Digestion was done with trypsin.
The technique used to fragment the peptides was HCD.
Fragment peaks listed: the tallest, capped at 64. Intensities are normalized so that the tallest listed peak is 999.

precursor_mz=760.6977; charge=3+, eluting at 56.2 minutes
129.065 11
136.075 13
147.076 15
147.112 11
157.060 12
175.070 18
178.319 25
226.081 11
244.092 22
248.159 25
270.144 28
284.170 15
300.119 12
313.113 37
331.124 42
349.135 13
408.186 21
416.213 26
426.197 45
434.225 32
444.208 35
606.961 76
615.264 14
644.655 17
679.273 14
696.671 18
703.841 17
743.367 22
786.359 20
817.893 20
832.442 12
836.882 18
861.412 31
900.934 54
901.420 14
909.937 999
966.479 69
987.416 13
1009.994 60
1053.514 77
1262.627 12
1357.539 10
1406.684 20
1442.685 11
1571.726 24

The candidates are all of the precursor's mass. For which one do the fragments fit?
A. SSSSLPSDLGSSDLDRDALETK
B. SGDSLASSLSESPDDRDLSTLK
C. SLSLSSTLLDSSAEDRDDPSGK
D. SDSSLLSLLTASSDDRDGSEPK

A
Matched ions (b and y): 14 for A, 1 for B, 2 for C and 2 for D.

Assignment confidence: firm
Peak identities:
147.08  a2
147.11  y1
157.06  b2-18
175.07  b2
244.09  b3-18
248.16  y2
300.12  int PSD
331.12  b4-18
349.14  b4
444.21  b5-18
703.84  y13^2
817.89  y15^2
832.44  y7
861.41  y16^2
900.93  y17-18^2
901.42  y17-17^2
909.94  y17^2
966.48  y18^2
1009.99  y19^2
1053.51  y20^2
1262.63  y11
1406.68  y13